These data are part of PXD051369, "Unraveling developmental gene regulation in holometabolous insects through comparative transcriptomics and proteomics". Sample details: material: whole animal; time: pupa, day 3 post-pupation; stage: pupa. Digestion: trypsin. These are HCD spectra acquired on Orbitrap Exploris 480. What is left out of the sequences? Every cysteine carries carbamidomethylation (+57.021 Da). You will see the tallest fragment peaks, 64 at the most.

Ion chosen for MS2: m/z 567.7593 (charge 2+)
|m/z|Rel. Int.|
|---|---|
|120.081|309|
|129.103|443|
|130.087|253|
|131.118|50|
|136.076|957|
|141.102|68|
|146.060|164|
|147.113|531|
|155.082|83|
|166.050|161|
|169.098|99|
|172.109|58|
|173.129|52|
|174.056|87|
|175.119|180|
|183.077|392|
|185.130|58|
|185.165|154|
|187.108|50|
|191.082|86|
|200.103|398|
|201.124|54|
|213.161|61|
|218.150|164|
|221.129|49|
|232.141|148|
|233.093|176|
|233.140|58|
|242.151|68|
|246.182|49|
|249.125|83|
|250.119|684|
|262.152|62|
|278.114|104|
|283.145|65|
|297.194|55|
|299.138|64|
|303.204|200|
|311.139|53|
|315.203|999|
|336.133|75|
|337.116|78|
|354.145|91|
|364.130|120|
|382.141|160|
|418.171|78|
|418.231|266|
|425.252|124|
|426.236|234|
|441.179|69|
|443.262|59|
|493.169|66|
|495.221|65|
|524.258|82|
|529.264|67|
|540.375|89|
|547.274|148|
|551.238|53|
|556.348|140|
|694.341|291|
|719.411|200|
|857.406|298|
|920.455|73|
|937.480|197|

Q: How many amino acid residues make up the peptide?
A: 9 residues.

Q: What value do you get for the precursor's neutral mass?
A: The neutral mass is 1133.504 Da, from (m/z − 1.00728) × 2.

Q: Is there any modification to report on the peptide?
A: Yes, it has deamidation on N6.

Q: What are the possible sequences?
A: NYYFEN[Deamidated]GVK
Chance of being right: 99%

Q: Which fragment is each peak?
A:
- 136.076: imm Y
- 250.119: a2
- 147.113: y1
- 129.103: y1-H2O
- 120.081: imm F
- 857.406: y7
- 694.341: y6
- 418.231: y4
- 130.087: y1-NH3
- 303.204: y3
- 547.274: y5
- 278.114: b2
- 441.179: b3
- 529.264: y5-H2O
- 246.182: y2

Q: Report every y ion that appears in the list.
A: y1, y2, y3, y4, y5, y6 and y7.

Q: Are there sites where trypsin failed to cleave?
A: None were missed.

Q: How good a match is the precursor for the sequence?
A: From the calculated m/z, 567.7587, an error of +1.0 ppm follows.

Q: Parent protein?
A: Aminopeptidase (101736750, I3VR76), residues 143 to 151.